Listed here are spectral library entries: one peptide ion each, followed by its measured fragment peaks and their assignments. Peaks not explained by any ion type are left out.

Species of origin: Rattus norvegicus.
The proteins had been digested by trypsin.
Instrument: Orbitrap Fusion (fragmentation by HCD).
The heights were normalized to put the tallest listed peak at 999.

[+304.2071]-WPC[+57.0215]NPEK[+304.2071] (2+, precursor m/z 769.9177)
<peaks>
#1 159.092 20 <imm W>
#2 230.096 48 <PC[+57.0215]-CO internal>
#3 258.091 120 <PC[+57.0215] internal>
#4 275.081 40 <C[+57.0215]N internal>
#5 305.215 656 <tag ion>
#6 372.134 141 <PC[+57.0215]N internal>
#7 451.320 550 <y1+>
#8 463.299 999 <a1+>
#9 491.294 827 <b1+>
#10 562.352 37 <y2-H2O+>
#11 580.364 51 <y2+>
#12 598.230 36 <PC[+57.0215]NPE internal>
#13 659.405 36 <y3-H2O+>
#14 677.416 682 <y3+>
#15 720.383 26 <a3+>
#16 748.377 22 <b3+>
#17 774.432 41 <y4-NH3+>
#18 791.459 151 <y4+>
#19 834.425 28 <a4+>
#20 862.422 84 <b4+>
#21 951.491 49 <y5+>
#22 1048.543 404 <y6+>
</peaks>
Est. probability: 0.99

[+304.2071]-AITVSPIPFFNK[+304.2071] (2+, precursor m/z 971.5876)
<peaks>
#1 120.081 51 <imm F>
#2 183.150 61 <PI-CO internal>
#3 185.092 23 <SP internal>
#4 201.124 37 <TV internal>
#5 211.145 37 <PI internal>
#6 217.134 88 <PF-CO internal>
#7 245.129 119 <PF internal>
#8 280.166 37 <SPI-H2O internal>
#9 298.176 26 <SPI internal>
#10 305.215 328 <tag ion>
#11 348.257 321 <a1+>
#12 376.252 999 <b1+>
#13 392.197 39 <PFF internal>
#14 451.320 323 <y1+>
#15 461.341 119 <a2+>
#16 489.336 530 <b2+>
#17 506.240 33 <PFFN internal>
#18 548.336 35 <y2-NH3+>
#19 562.389 37 <a3+>
#20 565.364 210 <y2+>
#21 572.373 203 <b3-H2O+>
#22 590.384 449 <b3+>
#23 661.457 91 <a4+>
#24 671.442 153 <b4-H2O+>
#25 689.452 222 <b4+>
#26 712.432 195 <y3+>
#27 748.489 25 <a5+>
#28 758.473 116 <b5-H2O+>
#29 776.485 254 <b5+>
#30 939.528 28 <y5-NH3+>
#31 956.553 394 <y5+>
#32 986.622 42 <b7+>
#33 1166.691 41 <y7+>
#34 1253.724 25 <y8+>
#35 1254.720 34 <y8+ iso1>
</peaks>
Est. probability: 0.99

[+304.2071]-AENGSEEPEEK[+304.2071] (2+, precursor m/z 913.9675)
<peaks>
#1 227.103 77 <EP internal>
#2 305.215 281 <tag ion>
#3 348.257 263 <a1+>
#4 356.145 83 <EEP internal>
#5 376.252 500 <b1+>
#6 451.320 405 <y1+>
#7 477.299 83 <a2+>
#8 505.294 285 <b2+>
#9 562.353 75 <y2-H2O+>
#10 580.362 241 <y2+>
#11 591.342 45 <a3+>
#12 619.338 168 <b3+>
#13 676.357 137 <b4+>
#14 709.404 86 <y3+>
#15 735.395 74 <a5+>
#16 745.381 77 <b5-H2O+>
#17 763.391 146 <b5+>
#18 788.447 44 <y4-H2O+>
#19 806.459 999 <y4+>
#20 864.437 92 <a6+>
#21 874.421 58 <b6-H2O+>
#22 892.433 259 <b6+>
#23 917.491 125 <y5-H2O+>
#24 935.499 89 <y5+>
#25 993.479 109 <a7+>
#26 1021.476 369 <b7+>
#27 1151.569 46 <y7+>
#28 1376.612 48 <b10+>
</peaks>
Est. probability: 0.99